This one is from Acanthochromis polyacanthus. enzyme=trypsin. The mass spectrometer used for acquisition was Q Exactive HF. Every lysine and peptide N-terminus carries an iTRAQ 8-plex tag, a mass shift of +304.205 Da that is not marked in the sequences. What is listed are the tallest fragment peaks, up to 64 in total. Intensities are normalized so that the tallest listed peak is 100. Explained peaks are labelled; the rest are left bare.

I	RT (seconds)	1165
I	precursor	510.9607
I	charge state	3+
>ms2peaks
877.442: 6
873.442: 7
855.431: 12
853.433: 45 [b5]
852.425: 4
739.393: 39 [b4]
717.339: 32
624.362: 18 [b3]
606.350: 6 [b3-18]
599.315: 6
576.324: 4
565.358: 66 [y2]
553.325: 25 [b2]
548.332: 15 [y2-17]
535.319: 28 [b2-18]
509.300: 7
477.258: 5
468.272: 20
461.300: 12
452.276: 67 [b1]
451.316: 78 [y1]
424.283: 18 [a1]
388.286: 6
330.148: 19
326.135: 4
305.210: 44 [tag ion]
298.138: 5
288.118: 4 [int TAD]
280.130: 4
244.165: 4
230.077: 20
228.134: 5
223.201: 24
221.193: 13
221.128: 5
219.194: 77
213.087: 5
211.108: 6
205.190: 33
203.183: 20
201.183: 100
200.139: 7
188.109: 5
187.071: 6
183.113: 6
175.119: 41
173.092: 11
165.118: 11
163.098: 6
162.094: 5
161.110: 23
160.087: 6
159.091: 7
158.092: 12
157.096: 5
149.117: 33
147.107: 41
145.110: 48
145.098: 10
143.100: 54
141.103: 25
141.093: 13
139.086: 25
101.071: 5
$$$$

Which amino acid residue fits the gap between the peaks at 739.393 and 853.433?
Observed difference: 114.040. Matching residue: asparagine (N). Residue mass: 114.043.

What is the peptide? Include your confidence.
FTADNLNK (very strong, 99%)

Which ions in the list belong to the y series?
y1 and y2.

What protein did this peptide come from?
Serine--tRNA ligase, cytoplasmic (A0A3Q1EGF7), residues 48 to 55.

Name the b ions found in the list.
b1, b2, b3, b4 and b5.